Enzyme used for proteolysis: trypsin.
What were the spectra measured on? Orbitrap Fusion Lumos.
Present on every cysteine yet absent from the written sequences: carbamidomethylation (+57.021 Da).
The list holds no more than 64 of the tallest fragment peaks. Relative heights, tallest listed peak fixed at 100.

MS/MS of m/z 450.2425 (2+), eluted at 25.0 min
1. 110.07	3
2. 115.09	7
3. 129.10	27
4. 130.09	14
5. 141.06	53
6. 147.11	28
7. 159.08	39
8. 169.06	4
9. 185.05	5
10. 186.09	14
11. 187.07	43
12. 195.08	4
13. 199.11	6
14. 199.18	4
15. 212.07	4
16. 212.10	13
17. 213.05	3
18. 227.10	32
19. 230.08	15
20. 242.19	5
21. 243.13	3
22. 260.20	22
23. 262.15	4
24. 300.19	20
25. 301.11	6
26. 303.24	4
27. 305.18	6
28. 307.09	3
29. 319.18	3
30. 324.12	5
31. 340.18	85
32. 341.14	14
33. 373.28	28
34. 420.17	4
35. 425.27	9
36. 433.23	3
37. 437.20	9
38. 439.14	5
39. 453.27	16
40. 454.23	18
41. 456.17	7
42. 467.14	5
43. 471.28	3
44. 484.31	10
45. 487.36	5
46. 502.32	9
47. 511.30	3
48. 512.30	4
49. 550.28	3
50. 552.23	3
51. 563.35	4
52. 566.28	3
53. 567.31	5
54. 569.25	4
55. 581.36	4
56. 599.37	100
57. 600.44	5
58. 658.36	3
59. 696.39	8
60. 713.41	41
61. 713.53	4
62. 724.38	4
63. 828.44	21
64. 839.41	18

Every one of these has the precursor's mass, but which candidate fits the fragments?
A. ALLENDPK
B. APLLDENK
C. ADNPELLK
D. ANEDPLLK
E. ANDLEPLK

Candidate C: ADNPELLK. b and y ions that find a matching peak: 2 for A, 2 for B, 10 for C, 5 for D and 7 for E.

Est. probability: 99%
Peak identities:
- y5, 599.37
- int. PEL, 340.18
- b2, 187.07
- y6, 713.41
- a2, 159.08
- int. PE, 227.10
- y1, 147.11
- y3, 373.28
- y1-H2O, 129.10
- y2, 260.20
- y7, 828.44
- y5^2+, 300.19
- int. NPEL, 454.23
- int. PELL, 453.27
- int. DN, 230.08
- y1-NH3, 130.09
- int. NPE, 341.14
- int. NP, 212.10
- y4-H2O, 484.31
- y4, 502.32
- y6-NH3, 696.39
- int. DNPE, 456.17
- b3, 301.11
- int. PE-CO, 199.11
- y2-H2O, 242.19
- b2-H2O, 169.06
- y5-H2O, 581.36
- int. EL, 243.13